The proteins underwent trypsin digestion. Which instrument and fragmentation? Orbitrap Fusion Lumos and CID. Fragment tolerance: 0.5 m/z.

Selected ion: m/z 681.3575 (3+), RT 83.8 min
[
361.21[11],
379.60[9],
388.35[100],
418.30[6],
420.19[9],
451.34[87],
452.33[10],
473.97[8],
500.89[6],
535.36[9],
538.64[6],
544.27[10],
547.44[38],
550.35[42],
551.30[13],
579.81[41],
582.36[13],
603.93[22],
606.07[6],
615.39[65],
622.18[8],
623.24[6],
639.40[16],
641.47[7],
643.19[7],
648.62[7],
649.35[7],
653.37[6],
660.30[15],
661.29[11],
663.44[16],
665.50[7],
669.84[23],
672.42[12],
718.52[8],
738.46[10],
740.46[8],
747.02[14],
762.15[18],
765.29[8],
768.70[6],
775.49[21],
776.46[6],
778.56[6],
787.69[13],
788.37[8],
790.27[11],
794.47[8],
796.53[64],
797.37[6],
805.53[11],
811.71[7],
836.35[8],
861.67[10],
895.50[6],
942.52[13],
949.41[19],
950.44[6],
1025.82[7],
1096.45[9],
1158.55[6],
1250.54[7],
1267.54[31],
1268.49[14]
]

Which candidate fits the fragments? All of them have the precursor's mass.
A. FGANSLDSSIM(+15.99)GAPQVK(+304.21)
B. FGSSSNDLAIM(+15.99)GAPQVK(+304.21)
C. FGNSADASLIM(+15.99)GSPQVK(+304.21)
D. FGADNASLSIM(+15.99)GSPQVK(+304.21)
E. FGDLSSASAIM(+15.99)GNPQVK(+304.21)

Answer E: FGDLSSASAIM(+15.99)GNPQVK(+304.21).

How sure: firm, 99%
Fragment ions: {"y4^2": 388.35, "y1": 451.34, "y1 13C": 452.33, "y6^2": 473.97, "y7^2": 547.44, "y2": 550.35, "y2 13C": 551.30, "y8^2": 603.93, "y9^2": 639.40, "b7-H2O": 660.30, "y11^2": 718.52, "b15^2": 747.02, "y12^2": 762.15, "b8": 765.29, "y4": 775.49, "y4 13C": 776.46, "b16^2": 796.53, "y13^2": 805.53, "b9": 836.35, "b10": 949.41, "b10 13C": 950.44, "b11": 1096.45, "b13-NH3": 1250.54, "b13": 1267.54, "b13 13C": 1268.49}